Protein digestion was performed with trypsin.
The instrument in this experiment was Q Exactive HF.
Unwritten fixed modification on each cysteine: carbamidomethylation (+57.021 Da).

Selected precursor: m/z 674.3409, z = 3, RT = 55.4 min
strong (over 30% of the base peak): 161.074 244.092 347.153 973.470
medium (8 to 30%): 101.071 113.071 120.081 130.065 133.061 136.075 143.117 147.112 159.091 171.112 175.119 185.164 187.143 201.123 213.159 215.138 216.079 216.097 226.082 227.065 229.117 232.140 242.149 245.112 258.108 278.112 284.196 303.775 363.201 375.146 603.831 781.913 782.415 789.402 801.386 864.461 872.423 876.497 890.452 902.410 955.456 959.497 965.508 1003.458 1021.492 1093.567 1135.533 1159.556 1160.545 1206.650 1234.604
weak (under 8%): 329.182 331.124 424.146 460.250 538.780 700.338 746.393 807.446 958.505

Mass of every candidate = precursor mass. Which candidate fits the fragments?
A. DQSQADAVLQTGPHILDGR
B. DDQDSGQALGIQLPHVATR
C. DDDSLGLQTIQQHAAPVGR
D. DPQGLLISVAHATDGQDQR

A (DQSQADAVLQTGPHILDGR).

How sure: 0.99
Identified fragments: 101.071 Q immonium, 175.119 y1+, 216.097 a2+, 226.082 b2-H2O+, 227.065 b2-NH3+, 232.140 y2+, 244.092 b2+, 258.108 internal ADA, 284.196 internal AVL, 331.124 b3+, 460.250 y4+, 538.780 y10-NH3++, 603.831 y11++, 746.393 y14++, 781.913 y15++, 782.415 y15++ iso1, 807.446 y7+, 864.461 y8+, 965.508 y9+, 1093.567 y10+, 1206.650 y11+